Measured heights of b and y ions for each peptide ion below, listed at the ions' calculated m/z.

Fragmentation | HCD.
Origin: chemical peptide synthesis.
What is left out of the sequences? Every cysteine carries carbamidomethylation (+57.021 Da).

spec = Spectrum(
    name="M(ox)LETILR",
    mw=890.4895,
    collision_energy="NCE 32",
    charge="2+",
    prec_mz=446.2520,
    peakList=[(175.119,28,"y1"),(261.127,17,"b2"),(288.203,21,"y2"),(390.169,9,"b3"),(401.287,14,"y3"),(502.335,58,"y4"),(631.377,100,"y5"),(744.461,25,"y6")]
)

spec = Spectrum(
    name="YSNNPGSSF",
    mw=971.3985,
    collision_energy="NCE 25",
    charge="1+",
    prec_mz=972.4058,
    peakList=[(365.146,1,"b3"),(479.188,10,"b4"),(494.225,100,"y5"),(576.241,3,"b5"),(608.267,8,"y6"),(633.263,4,"b6"),(720.295,7,"b7"),(722.310,2,"y7"),(807.327,6,"b8")]
)

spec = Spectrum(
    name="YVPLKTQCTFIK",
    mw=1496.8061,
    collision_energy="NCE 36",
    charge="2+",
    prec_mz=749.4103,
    peakList=[(147.113,37,"y1"),(260.197,18,"y2"),(263.139,27,"b2"),(360.192,3,"b3"),(407.265,12,"y3"),(508.313,10,"y4"),(513.276,43,"y8++"),(569.818,15,"y9++"),(618.344,56,"y10++"),(667.879,3,"y11++"),(668.344,24,"y5"),(796.402,27,"y6"),(897.450,100,"y7"),(1025.545,83,"y8"),(1138.629,25,"y9"),(1235.682,58,"y10")]
)

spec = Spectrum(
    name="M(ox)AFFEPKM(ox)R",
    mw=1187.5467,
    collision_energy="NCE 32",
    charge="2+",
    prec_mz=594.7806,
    peakList=[(175.119,13,"y1"),(219.080,92,"b2"),(274.155,12,"y4++"),(322.154,5,"y2"),(338.676,1,"y5++"),(366.148,83,"b3"),(412.210,11,"y6++"),(450.249,2,"y3"),(485.744,37,"y7++"),(513.217,5,"b4"),(521.263,13,"y8++"),(547.302,100,"y4"),(642.259,4,"b5"),(676.345,44,"y5"),(823.413,74,"y6"),(970.482,41,"y7"),(1041.519,10,"y8")]
)

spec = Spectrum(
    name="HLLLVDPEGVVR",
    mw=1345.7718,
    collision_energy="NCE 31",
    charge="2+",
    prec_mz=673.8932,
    peakList=[(175.119,6,"y1"),(251.150,79,"b2"),(364.234,21,"b3"),(430.277,8,"y4"),(477.318,12,"b4"),(576.387,6,"b5"),(656.373,100,"y6"),(691.414,11,"b6"),(771.400,14,"y7"),(870.468,17,"y8"),(983.552,25,"y9"),(1096.636,59,"y10"),(1209.720,12,"y11")]
)

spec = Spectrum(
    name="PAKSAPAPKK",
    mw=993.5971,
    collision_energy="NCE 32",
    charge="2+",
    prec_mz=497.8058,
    peakList=[(147.113,24,"y1"),(169.097,32,"b2"),(275.208,9,"y2"),(297.192,22,"b3"),(372.261,55,"y3"),(384.224,10,"b4"),(413.761,29,"y8++"),(443.298,3,"y4"),(449.279,20,"y9++"),(455.261,27,"b5"),(540.350,48,"y5"),(552.314,5,"b6"),(611.388,25,"y6"),(623.351,26,"b7"),(698.420,100,"y7"),(826.515,58,"y8"),(848.499,8,"b9"),(897.552,46,"y9")]
)

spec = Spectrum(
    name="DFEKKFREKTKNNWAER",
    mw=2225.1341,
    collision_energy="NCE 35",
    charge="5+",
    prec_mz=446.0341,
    peakList=[(175.119,51,"y1"),(188.103,2,"y3++"),(263.103,9,"b2"),(281.143,2,"y4++"),(304.162,63,"y2"),(375.199,100,"y3"),(437.235,2,"b10+++"),(459.233,3,"y7++"),(476.256,1,"b7++"),(479.933,2,"b11+++"),(517.947,3,"b12+++"),(526.943,4,"y12+++"),(555.962,3,"b13+++"),(561.278,9,"y4"),(569.641,5,"y13+++"),(612.339,3,"y14+++"),(655.349,2,"b10++"),(675.321,2,"y5"),(789.364,1,"y6")]
)

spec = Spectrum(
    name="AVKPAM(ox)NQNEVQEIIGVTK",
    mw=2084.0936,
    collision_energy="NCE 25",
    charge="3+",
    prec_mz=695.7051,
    peakList=[(147.113,7,"y1"),(171.113,12,"b2"),(248.160,25,"y2"),(299.208,6,"b3"),(347.229,5,"y3"),(364.692,3,"b7++"),(404.250,33,"y4"),(428.721,6,"b8++"),(444.263,9,"y8++"),(467.298,3,"b5"),(485.742,9,"b9++"),(493.798,6,"y9++"),(517.334,28,"y5"),(550.264,43,"b10++"),(599.798,10,"b11++"),(614.333,6,"b6"),(615.340,3,"y11++"),(630.419,30,"y6"),(663.827,6,"b12++"),(679.370,2,"y12++"),(728.348,8,"b13++"),(736.391,2,"y13++"),(759.461,50,"y7"),(784.891,4,"b14++"),(841.433,2,"b15++"),(856.435,9,"b8"),(887.520,100,"y8"),(893.954,29,"y16++"),(919.477,2,"b17++"),(958.001,14,"y17++"),(970.001,1,"b18++"),(970.477,6,"b9"),(986.588,39,"y9"),(1007.536,2,"y18++"),(1099.520,18,"b10"),(1115.631,15,"y10"),(1198.589,12,"b11"),(1229.674,14,"y11"),(1455.690,1,"b13")]
)

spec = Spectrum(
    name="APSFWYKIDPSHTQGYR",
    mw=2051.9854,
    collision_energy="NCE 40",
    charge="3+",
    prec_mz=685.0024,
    peakList=[(169.097,22,"b2"),(175.119,20,"y1"),(256.129,16,"b3"),(338.182,2,"y2"),(381.188,15,"y6++"),(395.204,12,"y3"),(403.198,4,"b4"),(424.704,7,"y7++"),(473.230,17,"y8++"),(523.262,20,"y4"),(530.744,5,"y9++"),(589.277,5,"b5"),(624.310,43,"y5"),(651.333,5,"y11++"),(732.865,2,"y12++"),(752.340,2,"b6"),(761.369,16,"y6"),(848.401,12,"y7"),(945.454,100,"y8"),(1060.481,16,"y9"),(1108.546,2,"b9"),(1173.565,10,"y10"),(1301.660,4,"y11"),(1464.723,2,"y12")]
)

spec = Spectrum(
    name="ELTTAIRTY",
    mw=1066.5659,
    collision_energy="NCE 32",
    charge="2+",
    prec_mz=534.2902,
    peakList=[(182.081,13,"y1"),(243.134,1,"b2"),(283.129,3,"y2"),(344.182,8,"b3"),(439.230,13,"y3"),(445.229,3,"b4"),(552.314,24,"y4"),(623.351,48,"y5"),(724.399,100,"y6"),(825.446,1,"y7")]
)

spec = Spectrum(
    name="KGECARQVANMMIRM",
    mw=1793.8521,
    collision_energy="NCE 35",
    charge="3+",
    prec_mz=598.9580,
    peakList=[(150.058,8,"y1"),(186.124,4,"b2"),(306.159,3,"y2"),(315.166,2,"b3"),(351.671,1,"b6++"),(415.701,3,"b7++"),(419.243,6,"y3"),(465.235,4,"b8++"),(500.753,2,"b9++"),(550.284,11,"y4"),(557.775,6,"b10++"),(623.295,3,"b11++"),(625.320,3,"y10++"),(660.839,5,"y11++"),(681.324,8,"y5"),(740.854,17,"y12++"),(745.357,2,"b13++"),(795.367,12,"y6"),(805.375,15,"y13++"),(833.886,100,"y14++"),(866.405,11,"y7"),(965.473,3,"y8"),(1093.531,3,"y9")]
)

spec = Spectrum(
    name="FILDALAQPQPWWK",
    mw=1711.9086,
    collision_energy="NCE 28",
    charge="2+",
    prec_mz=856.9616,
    peakList=[(147.113,9,"y1"),(261.160,35,"b2"),(333.192,13,"y2"),(374.244,6,"b3"),(489.271,9,"b4"),(519.271,3,"y3"),(560.308,25,"b5"),(616.324,54,"y4"),(673.392,13,"b6"),(726.885,1,"y12++"),(744.429,14,"b7"),(841.436,100,"y6"),(872.488,11,"b8"),(969.494,12,"y7"),(1040.531,53,"y8"),(1097.599,3,"b10"),(1153.615,21,"y9"),(1224.652,12,"y10"),(1339.679,14,"y11"),(1452.763,13,"y12")]
)

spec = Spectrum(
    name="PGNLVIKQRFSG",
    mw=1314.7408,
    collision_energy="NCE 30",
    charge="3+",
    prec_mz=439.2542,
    peakList=[(155.081,12,"b2"),(163.071,5,"y2"),(269.124,41,"b3"),(361.701,22,"y6++"),(382.208,76,"b4"),(418.243,20,"y7++"),(466.241,16,"y4"),(467.777,19,"y8++"),(481.277,38,"b5"),(503.811,5,"b9++"),(524.319,14,"y9++"),(581.341,18,"y10++"),(594.299,88,"y5"),(609.851,93,"y11++"),(722.394,100,"y6"),(835.478,72,"y7"),(934.547,19,"y8")]
)

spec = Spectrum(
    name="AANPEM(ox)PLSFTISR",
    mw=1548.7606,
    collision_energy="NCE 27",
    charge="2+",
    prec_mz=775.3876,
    peakList=[(143.081,6,"b2"),(175.119,3,"y1"),(257.124,13,"b3"),(262.151,7,"y2"),(354.177,2,"b4"),(375.235,3,"y3"),(460.764,3,"y8++"),(476.283,7,"y4"),(483.220,6,"b5"),(534.281,9,"y9++"),(598.803,1,"y10++"),(623.351,8,"y5"),(630.255,14,"b6"),(647.329,100,"y11++"),(704.350,16,"y12++"),(710.383,14,"y6"),(823.467,3,"y7"),(840.392,1,"b8"),(920.520,68,"y8"),(1067.555,13,"y9"),(1196.598,4,"y10"),(1293.651,12,"y11")]
)